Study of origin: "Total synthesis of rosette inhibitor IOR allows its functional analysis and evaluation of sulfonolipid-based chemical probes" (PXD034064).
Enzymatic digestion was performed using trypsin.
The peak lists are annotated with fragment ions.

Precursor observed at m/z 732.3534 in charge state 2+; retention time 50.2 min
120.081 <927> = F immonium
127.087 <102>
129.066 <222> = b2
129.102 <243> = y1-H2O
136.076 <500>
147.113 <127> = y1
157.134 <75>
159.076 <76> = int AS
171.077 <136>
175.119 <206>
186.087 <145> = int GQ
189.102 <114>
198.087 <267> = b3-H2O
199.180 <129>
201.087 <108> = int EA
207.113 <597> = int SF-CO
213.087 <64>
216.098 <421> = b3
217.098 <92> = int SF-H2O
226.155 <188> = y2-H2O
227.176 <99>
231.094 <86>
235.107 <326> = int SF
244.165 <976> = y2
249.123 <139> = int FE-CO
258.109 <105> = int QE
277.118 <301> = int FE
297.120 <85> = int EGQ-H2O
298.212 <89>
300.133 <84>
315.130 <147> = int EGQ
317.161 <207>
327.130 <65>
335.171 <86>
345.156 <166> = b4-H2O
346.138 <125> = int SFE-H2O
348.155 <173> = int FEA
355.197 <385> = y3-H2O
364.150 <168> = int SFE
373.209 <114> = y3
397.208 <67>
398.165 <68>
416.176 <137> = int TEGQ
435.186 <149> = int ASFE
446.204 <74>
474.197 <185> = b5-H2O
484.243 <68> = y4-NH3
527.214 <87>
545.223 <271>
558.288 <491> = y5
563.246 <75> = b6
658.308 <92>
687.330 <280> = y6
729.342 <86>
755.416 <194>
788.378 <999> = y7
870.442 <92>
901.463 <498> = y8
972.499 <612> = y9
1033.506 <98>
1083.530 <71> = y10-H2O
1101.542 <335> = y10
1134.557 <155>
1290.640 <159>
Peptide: GASFEAITEGQEPK
Chance of being right: 0.99
Error: -1.2 ppm | Backbone bonds with an ion: 11 of 13 | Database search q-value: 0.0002 | Neutral mass: 1462.692 Da | Stretches of unproven order: G1-A2, G10-Q11